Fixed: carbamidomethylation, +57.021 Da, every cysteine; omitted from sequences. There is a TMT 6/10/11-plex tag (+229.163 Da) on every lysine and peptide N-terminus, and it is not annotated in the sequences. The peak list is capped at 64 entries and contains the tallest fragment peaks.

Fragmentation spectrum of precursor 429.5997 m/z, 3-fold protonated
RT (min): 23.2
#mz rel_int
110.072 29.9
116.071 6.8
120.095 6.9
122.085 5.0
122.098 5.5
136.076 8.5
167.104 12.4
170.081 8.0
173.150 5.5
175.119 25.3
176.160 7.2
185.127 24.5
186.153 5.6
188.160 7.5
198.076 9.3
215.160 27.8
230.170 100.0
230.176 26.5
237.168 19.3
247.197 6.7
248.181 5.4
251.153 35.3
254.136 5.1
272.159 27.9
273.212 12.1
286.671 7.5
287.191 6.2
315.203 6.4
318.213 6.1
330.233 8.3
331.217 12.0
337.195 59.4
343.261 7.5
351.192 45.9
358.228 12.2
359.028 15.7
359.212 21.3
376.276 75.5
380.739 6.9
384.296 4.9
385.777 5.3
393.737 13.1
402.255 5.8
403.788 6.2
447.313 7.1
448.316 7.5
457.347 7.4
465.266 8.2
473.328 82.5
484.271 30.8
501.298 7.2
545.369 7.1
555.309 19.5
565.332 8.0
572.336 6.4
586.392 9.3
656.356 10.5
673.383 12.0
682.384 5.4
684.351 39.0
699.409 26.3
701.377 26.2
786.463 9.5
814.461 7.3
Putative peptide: RDAELPK - 98%
Modified residues: only the fixed ones
Formula: C51[13C]8H101N13[15N]2O16
Monoisotopic mass: 1285.7760 Da
Mass error: +1.0 ppm
Bond coverage: 5 of 6
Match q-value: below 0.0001
Assignments:
230.170 intact tag
237.168 y2^2
251.153 b2^2
286.671 b3^2
351.192 b4^2
358.228 y4^2
376.276 y1
473.328 y2
484.271 b2-17
501.298 b2
555.309 b3-17
572.336 b3
673.383 a4
684.351 b4-17
701.377 b4
786.463 a5
814.461 b5

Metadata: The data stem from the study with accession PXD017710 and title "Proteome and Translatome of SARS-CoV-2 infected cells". Sample: Homo sapiens. Recorded for this sample: run type: fraction series; material: cells; fraction: 3. Digested with trypsin. These are HCD spectra acquired on Q Exactive HF.